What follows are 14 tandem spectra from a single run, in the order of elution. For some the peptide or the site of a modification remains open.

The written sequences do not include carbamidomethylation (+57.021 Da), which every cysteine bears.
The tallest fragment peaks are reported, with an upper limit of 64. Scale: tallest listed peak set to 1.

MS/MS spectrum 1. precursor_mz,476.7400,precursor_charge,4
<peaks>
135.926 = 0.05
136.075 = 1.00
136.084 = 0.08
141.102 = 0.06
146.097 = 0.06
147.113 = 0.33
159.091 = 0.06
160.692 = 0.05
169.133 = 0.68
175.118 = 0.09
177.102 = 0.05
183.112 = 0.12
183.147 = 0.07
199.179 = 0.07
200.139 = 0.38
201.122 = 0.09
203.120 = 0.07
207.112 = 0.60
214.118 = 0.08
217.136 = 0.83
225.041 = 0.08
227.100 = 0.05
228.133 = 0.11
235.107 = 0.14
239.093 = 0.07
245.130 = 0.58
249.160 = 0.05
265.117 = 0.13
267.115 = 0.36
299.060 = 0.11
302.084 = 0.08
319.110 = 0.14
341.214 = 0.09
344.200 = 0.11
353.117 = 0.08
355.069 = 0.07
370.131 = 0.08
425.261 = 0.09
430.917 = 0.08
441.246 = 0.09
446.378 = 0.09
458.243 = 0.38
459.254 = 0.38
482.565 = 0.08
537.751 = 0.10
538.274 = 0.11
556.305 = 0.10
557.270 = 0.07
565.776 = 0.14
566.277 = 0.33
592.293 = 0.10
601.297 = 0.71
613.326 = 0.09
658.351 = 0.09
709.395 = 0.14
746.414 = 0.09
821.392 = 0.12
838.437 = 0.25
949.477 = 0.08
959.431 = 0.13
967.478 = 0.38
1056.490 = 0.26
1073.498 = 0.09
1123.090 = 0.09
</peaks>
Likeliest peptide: LMVNPFAYEEYRKDK isolated at M+1, probability 85%; or another sequence or form, probability 15%
Modifications: none | Protein: Nucleolar protein 10 (NOL10, Q9BSC4) | Observed mass: 1902.931 Da (M+1 peak) | Order not fixed by the main ion series: L1-M2, P5-F6, Y11-K13
Fragment ions: Y immonium (136.075), y1+ (147.113), internal-AY-CO (207.112), internal-VN (214.118), a2+ (217.136), internal-AY (235.107), b2+ (245.130), b3+ (344.200), b4+ (458.243), y11+++ (482.565), b5-NH3+ (538.274), y8-NH3++ (557.270), y8++ (565.776), y8++ 13C (566.277), y9-H2O++ (592.293), y9++ (601.297), y5+ (709.395), b13++ (821.392), y6+ (838.437), y7-H2O+ (949.477), y7+ (967.478)

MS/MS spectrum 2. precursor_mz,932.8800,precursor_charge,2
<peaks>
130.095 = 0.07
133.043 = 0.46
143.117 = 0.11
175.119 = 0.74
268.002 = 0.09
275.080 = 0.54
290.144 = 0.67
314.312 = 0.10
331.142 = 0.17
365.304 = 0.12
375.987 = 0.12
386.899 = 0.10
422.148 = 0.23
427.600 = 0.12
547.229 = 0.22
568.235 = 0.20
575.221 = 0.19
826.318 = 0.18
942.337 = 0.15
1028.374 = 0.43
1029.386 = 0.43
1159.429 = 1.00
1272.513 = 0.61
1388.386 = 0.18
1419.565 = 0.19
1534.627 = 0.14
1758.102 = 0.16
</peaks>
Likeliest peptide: GLCNFLMSDEEYDDR isolated at M+1, probability 90%
Modifications: only the fixed ones | Protein: General transcription factor 3C polypeptide 4 (GTF3C4, Q9UKN8) | Observed mass: 1863.745 Da (M+1 peak) | Order not fixed by the main ion series: G1-C3, S8-D9, Y12-D13
Fragment ions: C(cam) immonium (133.043), a2+ (143.117), y1+ (175.119), internal-CN (275.080), y2+ (290.144), b3+ (331.142), internal-CNF (422.148), y4+ (568.235), b5-NH3+ (575.221), y6+ (826.318), y8+ (1028.374), y8+ 13C (1029.386), y9+ (1159.429), y10+ (1272.513), y11+ (1419.565)

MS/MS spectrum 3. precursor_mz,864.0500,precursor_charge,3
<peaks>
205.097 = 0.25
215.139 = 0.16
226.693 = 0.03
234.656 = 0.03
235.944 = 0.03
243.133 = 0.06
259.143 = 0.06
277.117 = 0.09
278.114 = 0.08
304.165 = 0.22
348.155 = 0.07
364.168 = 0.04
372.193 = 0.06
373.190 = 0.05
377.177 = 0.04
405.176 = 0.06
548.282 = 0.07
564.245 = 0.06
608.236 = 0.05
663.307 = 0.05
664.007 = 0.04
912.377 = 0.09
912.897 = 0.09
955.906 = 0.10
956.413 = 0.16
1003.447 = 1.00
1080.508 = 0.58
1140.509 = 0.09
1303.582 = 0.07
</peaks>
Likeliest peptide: GFVYNVSPYMEYHPGGEDELMR, probability 90%
Modifications: none | Protein: Cytochrome b5 reductase 4 (CYB5R4, Q7L1T6) | Observed mass: 2589.128 Da | Order not fixed by the main ion series: G1-F2, Y4-V6, P8-E11, P14-E17, E19-R22
Fragment ions: b2+ (205.097), internal-EL-CO (215.139), internal-EL (243.133), internal-YN (278.114), b3+ (304.165), internal-SPY (348.155), y4+ (548.282), b5-NH3+ (564.245), y5+ (663.307), y15++ (912.377), y16++ (955.906), y16++ 13C (956.413), y9+ (1003.447), y10+ (1140.509), y11+ (1303.582)

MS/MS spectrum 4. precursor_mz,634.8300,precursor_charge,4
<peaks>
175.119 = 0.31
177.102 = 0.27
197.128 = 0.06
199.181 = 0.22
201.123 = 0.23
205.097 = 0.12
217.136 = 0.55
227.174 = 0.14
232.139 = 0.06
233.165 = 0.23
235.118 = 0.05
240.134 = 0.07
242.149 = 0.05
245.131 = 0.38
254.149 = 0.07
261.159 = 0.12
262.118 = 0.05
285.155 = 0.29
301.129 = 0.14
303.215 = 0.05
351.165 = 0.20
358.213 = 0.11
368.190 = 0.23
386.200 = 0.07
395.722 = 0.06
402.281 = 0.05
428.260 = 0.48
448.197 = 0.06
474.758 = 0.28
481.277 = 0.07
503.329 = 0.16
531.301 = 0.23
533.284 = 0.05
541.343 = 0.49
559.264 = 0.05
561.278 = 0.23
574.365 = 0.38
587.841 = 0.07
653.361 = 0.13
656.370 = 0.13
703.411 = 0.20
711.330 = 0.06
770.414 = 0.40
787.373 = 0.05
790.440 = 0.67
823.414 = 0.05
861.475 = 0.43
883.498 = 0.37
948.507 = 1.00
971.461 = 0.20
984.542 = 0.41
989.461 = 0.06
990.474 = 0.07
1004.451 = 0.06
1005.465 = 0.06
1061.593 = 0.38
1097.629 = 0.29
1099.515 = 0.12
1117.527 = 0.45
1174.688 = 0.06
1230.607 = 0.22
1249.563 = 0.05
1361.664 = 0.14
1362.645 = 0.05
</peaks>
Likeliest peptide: IFYHPETTQLMILSASEATVKR isolated at M+1, probability 90%
Modifications: none | Protein: RNA-binding protein FXR1 (FXR1, P51114) | Observed mass: 2535.291 Da (M+1 peak) | Order not fixed by the main ion series: I1-F2, Y3-H4, P5-E6
Fragment ions: y1+ (175.119), internal-IL-CO (199.181), internal-LS (201.123), internal-LM-CO (217.136), internal-IL (227.174), a2+ (233.165), internal-HP (235.118), internal-QL (242.149), internal-LM (245.131), b2+ (261.159), internal-YH (301.129), y2+ (303.215), internal-LMI (358.213), y7++ (395.722), y3+ (402.281), internal-FYH (448.197), y9++ (474.758), y4+ (503.329), y10++ (531.301), a4+ (533.284), b9++ (559.264), b4+ (561.278), y5+ (574.365), y11++ (587.841), y12++ (653.361), y6+ (703.411), b6+ (787.373), y7+ (790.440), y8+ (861.475), y9+ (948.507), b8-H2O+ (971.461), b8+ (989.461), y10+ (1061.593), b9-H2O+ (1099.515), b9+ (1117.527), b10+ (1230.607), b11+ (1361.664)

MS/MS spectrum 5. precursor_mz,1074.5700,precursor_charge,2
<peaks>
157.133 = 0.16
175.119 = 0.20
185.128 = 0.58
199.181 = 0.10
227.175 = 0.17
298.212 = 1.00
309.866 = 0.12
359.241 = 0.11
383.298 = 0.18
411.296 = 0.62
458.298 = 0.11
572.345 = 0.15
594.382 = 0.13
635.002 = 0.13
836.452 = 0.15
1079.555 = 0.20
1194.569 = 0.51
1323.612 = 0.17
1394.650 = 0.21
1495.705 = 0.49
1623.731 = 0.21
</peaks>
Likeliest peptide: AILLLQTAEDQDTYNVAIR isolated at M+1, probability 90%
Modifications: none | Protein: Superkiller complex protein 3 (SKIC3, Q6PGP7) | Observed mass: 2147.125 Da (M+1 peak) | Order not fixed by the main ion series: A1-I2, Q11-D12, T13-Y14, N15-V16, A17-I18
Fragment ions: a2+ (157.133), y1+ (175.119), b2+ (185.128), internal-IL-CO (199.181), internal-IL (227.175), b3+ (298.212), y3+ (359.241), a4+ (383.298), b4+ (411.296), y5+ (572.345), y7+ (836.452), y9+ (1079.555), y10+ (1194.569), y11+ (1323.612), y12+ (1394.650), y13+ (1495.705), y14+ (1623.731)

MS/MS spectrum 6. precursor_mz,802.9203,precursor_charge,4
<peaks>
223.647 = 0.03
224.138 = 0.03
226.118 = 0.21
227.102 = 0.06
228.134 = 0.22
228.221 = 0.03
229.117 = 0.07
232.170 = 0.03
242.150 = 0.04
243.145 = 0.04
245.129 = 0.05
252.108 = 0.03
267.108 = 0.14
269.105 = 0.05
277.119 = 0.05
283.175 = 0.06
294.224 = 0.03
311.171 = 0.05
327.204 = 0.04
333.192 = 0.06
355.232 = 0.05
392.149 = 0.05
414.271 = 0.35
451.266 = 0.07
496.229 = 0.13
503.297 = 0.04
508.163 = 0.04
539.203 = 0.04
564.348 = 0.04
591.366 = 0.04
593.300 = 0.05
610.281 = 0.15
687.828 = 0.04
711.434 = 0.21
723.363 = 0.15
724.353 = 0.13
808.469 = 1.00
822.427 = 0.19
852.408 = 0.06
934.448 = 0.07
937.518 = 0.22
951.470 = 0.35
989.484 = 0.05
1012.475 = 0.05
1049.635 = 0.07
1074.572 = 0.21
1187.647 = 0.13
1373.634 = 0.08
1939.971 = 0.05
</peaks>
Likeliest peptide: LNMHNLVEPVNKDLEFQLHEPFLLYR, probability 90%
Modifications: none | Protein: mRNA-decapping enzyme 1A (DCP1A, Q9NPI6) | Observed mass: 3207.652 Da | Order not fixed by the main ion series: L1-N2, M3-H4, P9-Q17, P21-F22, L24-R26
Fragment ions: internal-EP (227.102), b2+ (228.134), internal-VE (229.117), internal-QL (242.150), internal-NK (243.145), internal-PF (245.129), internal-HN (252.108), internal-HE (267.108), internal-MH (269.105), internal-EF (277.119), internal-PVN (311.171), internal-NLV (327.204), y3+ (451.266), b4+ (496.229), y4+ (564.348), b5+ (610.281), b6+ (723.363), y6+ (808.469), b7+ (822.427), b8-NH3+ (934.448), y7+ (937.518), b8+ (951.470), y8+ (1074.572), y9+ (1187.647)

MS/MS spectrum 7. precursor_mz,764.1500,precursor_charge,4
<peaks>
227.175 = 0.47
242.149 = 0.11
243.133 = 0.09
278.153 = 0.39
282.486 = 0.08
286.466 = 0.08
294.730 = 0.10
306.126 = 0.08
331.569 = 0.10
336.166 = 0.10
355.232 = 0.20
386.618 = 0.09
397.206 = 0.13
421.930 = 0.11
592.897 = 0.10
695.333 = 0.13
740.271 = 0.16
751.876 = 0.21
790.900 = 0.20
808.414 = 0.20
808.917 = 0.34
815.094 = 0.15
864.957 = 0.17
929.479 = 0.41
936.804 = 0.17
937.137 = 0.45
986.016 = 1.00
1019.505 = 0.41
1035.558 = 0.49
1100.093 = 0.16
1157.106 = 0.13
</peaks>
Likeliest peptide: LLQAGEENQVLELLIHRDGEFQELMK isolated at M+1, probability 85%; or another sequence or form, probability 15%
Modifications: none | Protein: Mediator of RNA polymerase II transcription subunit 4 (MED4, Q9NPJ6) | Observed mass: 3052.571 Da (M+1 peak) | Order not fixed by the main ion series: A4-Q9, H16-L24, M25-K26
Fragment ions: b2+ (227.175), internal-LQ (242.149), internal-LE (243.133), y2+ (278.153), b3+ (355.232), y11++ (695.333), y12++ (751.876), y13++ (808.414), y13++ 13C (808.917), y14++ (864.957), y15++ (929.479), y16++ (986.016), y17++ (1035.558)

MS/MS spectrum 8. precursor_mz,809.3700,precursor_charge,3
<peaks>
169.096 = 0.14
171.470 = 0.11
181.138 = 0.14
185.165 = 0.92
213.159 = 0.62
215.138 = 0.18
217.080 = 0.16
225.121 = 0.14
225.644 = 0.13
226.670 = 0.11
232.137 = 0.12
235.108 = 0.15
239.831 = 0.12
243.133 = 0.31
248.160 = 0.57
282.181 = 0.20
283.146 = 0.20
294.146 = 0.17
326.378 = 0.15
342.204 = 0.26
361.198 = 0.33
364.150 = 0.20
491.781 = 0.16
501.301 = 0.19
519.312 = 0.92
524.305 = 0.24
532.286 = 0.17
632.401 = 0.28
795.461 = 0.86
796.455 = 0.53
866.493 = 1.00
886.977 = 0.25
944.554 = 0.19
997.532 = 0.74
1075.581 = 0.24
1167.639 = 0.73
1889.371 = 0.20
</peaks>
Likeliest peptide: TDFYDQCN[Deamidated]DVGLMAYLGTITK, probability 40%; or TDFYDQCNDVGLMAYLGTITK isolated at M+1, probability 25%; or TDFYDQ[Deamidated]CNDVGLMAYLGTITK, probability 20%
Protein: COP9 signalosome complex subunit 6 (COPS6, Q7L5N1) | Observed mass: 2425.088 Da
Fragment ions under the best match: internal-TI (215.138), b2+ (217.080), internal-AY (235.108), y2+ (248.160), b3+ (364.150), y5-H2O+ (501.301), y5+ (519.312), y6+ (632.401), y7+ (795.461), y8+ (866.493), y9+ (997.532), y11+ (1167.639)

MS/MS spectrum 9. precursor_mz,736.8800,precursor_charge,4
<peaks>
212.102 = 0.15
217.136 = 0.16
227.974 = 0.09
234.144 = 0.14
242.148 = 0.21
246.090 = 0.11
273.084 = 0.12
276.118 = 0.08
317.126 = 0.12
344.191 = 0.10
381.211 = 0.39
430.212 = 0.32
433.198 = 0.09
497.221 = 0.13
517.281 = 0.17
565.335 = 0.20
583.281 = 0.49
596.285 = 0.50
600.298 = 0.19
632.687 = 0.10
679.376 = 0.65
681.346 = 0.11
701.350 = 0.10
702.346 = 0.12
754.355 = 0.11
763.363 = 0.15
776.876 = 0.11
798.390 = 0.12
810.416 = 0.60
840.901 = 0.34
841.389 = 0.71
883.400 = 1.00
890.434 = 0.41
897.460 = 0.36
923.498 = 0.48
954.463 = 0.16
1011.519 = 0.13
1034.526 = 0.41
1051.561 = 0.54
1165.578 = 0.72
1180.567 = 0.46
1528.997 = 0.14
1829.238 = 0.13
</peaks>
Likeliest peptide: LMDHVGTEPSIKEDQVIQLMNAIFSK isolated at M+1, probability 90%
Modifications: none | Protein: Dolichyl-diphosphooligosaccharide--protein glycosyltransferase subunit 2 (RPN2, P04844) | Observed mass: 2943.491 Da (M+1 peak) | Order not fixed by the main ion series: L1-H4, G6-T7, P9-I11, K12-D14, A22-I23, S25-K26
Fragment ions: a2+ (217.136), y2+ (234.144), internal-IQ (242.148), internal-MN (246.090), internal-MNA (317.126), y3+ (381.211), internal-LMNA (430.212), b8-H2O++ (433.198), b4+ (497.221), y9-H2O++ (517.281), y5+ (565.335), b5+ (596.285), y6+ (679.376), b7+ (754.355), b14++ (776.876), y7+ (810.416), b15++ (840.901), b8+ (883.400), b16++ (890.434), y8+ (923.498), y9-NH3+ (1034.526), y9+ (1051.561), b11+ (1180.567)

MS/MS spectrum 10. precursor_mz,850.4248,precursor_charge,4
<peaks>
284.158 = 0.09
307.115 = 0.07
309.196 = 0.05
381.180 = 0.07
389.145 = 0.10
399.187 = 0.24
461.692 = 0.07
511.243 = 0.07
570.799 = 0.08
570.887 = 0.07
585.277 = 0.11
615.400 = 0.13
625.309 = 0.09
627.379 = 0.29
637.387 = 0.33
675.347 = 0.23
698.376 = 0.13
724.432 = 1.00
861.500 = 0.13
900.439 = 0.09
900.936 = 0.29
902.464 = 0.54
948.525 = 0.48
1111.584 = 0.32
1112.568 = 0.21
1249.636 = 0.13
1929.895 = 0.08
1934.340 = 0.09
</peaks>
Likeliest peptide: LNKDNLGFPVSDWLFSMWHYSHPPLLER, probability 90%
Modifications: none | Protein: CAAX prenyl protease 1 homolog (ZMPSTE24, O75844) | Observed mass: 3397.670 Da | Order not fixed by the main ion series: L1-L6, G7-F8, P9-L14, F15-H19, P24-R28
Fragment ions: internal-PVS (284.158), internal-SDW (389.145), internal-PVSD (399.187), y5+ (627.379), b6+ (698.376), y6+ (724.432), y7+ (861.500), y14++ (900.439), b8+ (902.464), y8+ (948.525), y9+ (1111.584)

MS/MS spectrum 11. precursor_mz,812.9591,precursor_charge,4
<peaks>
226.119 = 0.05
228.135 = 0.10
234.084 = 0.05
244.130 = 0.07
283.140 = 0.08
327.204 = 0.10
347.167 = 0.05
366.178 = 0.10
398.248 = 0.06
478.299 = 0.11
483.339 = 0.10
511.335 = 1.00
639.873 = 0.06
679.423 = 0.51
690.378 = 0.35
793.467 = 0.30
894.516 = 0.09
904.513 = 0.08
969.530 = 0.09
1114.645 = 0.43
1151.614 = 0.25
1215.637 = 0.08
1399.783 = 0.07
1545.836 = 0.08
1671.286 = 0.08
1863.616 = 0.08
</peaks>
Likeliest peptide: RGIALPANTAEGLLNVIGMDKPLTLPDFLAK, probability 90%
Modifications: none | Protein: Adenosine deaminase (ADA, P00813) | Observed mass: 3247.807 Da | Order not fixed by the main ion series: R1-A4, P6-A7, A10-G12, L13-I17, G18-K21, P22-L23, T24-L25, P26-D27, F28-K31
Fragment ions: internal-LN (228.135), internal-DK (244.130), internal-PAN (283.140), internal-LNV (327.204), b4+ (398.248), y4+ (478.299), a5+ (483.339), b5+ (511.335), b7+ (679.423), y6+ (690.378), b8+ (793.467), b9+ (894.516), y8+ (904.513), y10+ (1114.645), b12+ (1151.614), y14+ (1545.836)

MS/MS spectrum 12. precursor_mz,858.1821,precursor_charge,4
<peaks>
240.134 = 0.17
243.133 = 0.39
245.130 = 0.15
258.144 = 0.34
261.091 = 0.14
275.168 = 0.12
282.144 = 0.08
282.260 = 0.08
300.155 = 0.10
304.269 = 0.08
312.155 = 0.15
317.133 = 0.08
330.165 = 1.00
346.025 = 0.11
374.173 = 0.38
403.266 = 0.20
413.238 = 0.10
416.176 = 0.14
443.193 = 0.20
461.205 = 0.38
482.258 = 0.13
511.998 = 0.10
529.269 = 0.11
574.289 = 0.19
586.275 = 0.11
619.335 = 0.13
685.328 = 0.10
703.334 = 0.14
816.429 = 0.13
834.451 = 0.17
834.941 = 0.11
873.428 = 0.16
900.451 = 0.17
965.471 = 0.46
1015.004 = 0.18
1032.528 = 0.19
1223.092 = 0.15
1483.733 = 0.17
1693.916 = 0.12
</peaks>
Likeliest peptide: SLEMLELGLSEAQVMMALSNHLNAVESEKQK, probability 90%
Modifications: none | Protein: Kinesin light chain 1 (KLC1, Q07866) | Observed mass: 3428.699 Da | Order not fixed by the main ion series: S1-E3, L9-Q13, A17-L18, S19-L22, N23-E26, S27-E28, Q30-K31
Fragment ions: internal-LE (243.133), internal-ML (245.130), y2-NH3+ (258.144), internal-EM (261.091), y2+ (275.168), internal-ELG-H2O (282.144), internal-ELG (300.155), b3-H2O+ (312.155), b3+ (330.165), internal-LEM (374.173), y3+ (403.266), internal-LELG (413.238), internal-SEAQ (416.176), b4-H2O+ (443.193), b4+ (461.205), b5+ (574.289), y5+ (619.335), b6-H2O+ (685.328), b6+ (703.334), b7+ (816.429), y15++ (834.451), b8+ (873.428), y17++ (965.471), y18++ (1015.004), y9+ (1032.528), y13+ (1483.733)

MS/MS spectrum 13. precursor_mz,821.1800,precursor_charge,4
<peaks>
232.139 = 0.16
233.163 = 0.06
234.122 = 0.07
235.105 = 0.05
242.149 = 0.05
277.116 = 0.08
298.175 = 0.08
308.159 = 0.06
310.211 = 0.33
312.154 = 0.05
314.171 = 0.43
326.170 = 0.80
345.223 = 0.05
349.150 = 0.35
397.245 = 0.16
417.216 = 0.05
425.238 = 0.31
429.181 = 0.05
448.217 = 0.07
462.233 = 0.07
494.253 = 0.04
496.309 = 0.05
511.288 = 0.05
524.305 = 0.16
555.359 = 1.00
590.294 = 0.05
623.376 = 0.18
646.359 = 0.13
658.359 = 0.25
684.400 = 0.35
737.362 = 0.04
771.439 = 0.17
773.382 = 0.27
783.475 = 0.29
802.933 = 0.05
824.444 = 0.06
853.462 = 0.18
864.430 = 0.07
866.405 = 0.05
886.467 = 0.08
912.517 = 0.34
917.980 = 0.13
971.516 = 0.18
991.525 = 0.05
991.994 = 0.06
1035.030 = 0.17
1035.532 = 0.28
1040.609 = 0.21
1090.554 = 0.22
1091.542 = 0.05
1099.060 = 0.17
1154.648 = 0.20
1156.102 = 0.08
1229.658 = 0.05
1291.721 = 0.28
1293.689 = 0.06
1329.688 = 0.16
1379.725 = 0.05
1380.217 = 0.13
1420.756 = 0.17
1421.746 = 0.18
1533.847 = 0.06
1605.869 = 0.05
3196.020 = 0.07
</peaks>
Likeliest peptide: VVDPIVSNFLQSFETAIEHNKEVEPLLGR isolated at M+1, probability 45%; or VVDPIVSNFLQ[Deamidated]SFETAIEHNKEVEPLLGR, probability 40%
The 1 Da shift has two readings: isotope or deamidation.
Protein: DNA-directed RNA polymerase III subunit RPC1 (POLR3A, O14802) | Observed mass: 3280.691 Da (M+1 peak)
Fragment ions under the best match: y2+ (232.139), internal-SF (235.105), internal-LQ (242.149), internal-FE (277.116), internal-PIV (310.211), internal-VDP (312.154), b3+ (314.171), internal-DPI (326.170), y3+ (345.223), internal-SNF (349.150), internal-PIVS (397.245), internal-VDPI (425.238), internal-VSNF (448.217), internal-SNFL (462.233), a5+ (496.309), internal-PIVSN (511.288), b5+ (524.305), y5+ (555.359), b6+ (623.376), y11++ (646.359), y6+ (684.400), y7+ (783.475), y14++ (802.933), b8+ (824.444), y15++ (853.462), y8+ (912.517), y16++ (917.980), b9+ (971.516), y17++ (991.525), y18++ (1035.030), y18++ 13C (1035.532), y9+ (1040.609), y19-NH3++ (1090.554), y19++ (1099.060), y10+ (1154.648), y11+ (1291.721), y23++ (1329.688), y12+ (1420.756), y13+ (1533.847)

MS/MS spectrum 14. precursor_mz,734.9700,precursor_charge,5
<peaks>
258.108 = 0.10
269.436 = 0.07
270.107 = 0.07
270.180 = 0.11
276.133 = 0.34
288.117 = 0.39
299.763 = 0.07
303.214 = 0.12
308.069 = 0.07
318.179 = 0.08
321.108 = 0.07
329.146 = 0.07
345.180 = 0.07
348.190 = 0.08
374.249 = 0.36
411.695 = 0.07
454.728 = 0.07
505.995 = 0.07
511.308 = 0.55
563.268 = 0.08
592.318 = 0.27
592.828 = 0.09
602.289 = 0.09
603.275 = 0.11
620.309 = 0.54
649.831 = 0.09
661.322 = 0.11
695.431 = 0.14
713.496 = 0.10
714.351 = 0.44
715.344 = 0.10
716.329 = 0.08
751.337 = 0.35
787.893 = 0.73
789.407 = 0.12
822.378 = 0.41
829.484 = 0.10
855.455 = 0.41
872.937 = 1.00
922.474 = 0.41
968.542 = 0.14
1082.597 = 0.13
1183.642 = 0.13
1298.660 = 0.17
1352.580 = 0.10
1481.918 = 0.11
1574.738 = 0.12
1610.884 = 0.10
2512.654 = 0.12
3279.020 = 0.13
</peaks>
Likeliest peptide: FQSSAVMALQEASEAYLVGLFEDTNLCAIHAKR isolated at M+1, probability 90%
Modifications: only the fixed ones | Protein: Histone H3.2 (H3C15, Q71DI3) | Observed mass: 3669.814 Da (M+1 peak) | Order not fixed by the main ion series: F1-Q2, S3-V6, L9-L17, G19-L20, A28-I29, K32-R33
Fragment ions: internal-QE (258.108), internal-EAS-H2O (270.107), internal-LVG (270.180), b2+ (276.133), internal-EAS (288.117), y2+ (303.214), internal-GLF (318.179), internal-QEA (329.146), internal-AYL (348.190), y3+ (374.249), y4+ (511.308), y10++ (592.318), b6-H2O+ (602.289), b6-NH3+ (603.275), b6+ (620.309), y11++ (649.831), y6+ (695.431), y12++ (714.351), b7+ (751.337), y13++ (787.893), b8+ (822.378), y7+ (855.455), y15++ (872.937), y16++ (922.474), y8+ (968.542), y9+ (1082.597), y10+ (1183.642), y11+ (1298.660)

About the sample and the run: Material from Homo sapiens was analysed. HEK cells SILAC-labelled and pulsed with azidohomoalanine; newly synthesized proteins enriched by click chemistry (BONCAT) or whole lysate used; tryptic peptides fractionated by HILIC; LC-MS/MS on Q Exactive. Experimental condition: material: cultured cells; fraction: HILIC fraction 12. The proteins underwent trypsin digestion. Frag. method: HCD.